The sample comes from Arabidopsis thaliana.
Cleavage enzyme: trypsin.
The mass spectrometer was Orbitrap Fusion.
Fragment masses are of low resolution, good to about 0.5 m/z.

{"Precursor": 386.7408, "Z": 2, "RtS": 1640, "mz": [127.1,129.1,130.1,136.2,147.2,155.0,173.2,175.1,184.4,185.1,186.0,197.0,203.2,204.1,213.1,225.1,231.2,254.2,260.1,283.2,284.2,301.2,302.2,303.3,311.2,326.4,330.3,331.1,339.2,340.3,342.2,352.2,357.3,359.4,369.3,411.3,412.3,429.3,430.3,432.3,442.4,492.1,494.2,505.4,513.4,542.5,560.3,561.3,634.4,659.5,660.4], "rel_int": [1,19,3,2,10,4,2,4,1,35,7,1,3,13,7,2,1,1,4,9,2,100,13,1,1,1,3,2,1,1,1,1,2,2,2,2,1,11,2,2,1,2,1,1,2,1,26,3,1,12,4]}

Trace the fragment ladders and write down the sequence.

For precursor m/z 386.7408 and charge 2+: neutral mass 771.467 Da.

y ladder, starting at 19.018 for water plus a proton, read from the C-terminus:
y1 147.2: +128.2 = K/Q
y2 204.1: +56.9 = G
y3 301.2: +97.1 = P
y4 429.3: +128.1 = K/Q
y5 560.3: +131.0 = M
y6 659.5: +99.2 = V
From the end of the y ladder to the whole peptide (MH+): 113.0 = L/I

The sequence assigned to this spectrum is LVMKPGK, and its computed mass is 771.468 Da. These steps cannot tell L from I or K from Q.

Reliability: 98%
Explained peaks: 129.1 [y1-H2O+], 147.2 [y1+], 185.1 [a2+], 204.1 [y2+], 213.1 [b2+], 283.2 [y3-H2O+], 301.2 [y3+], 330.3 [y6++], 429.3 [y4+], 430.3 [y4+ iso1], 560.3 [y5+], 561.3 [y5+ iso1], 659.5 [y6+], 660.4 [y6+ iso1]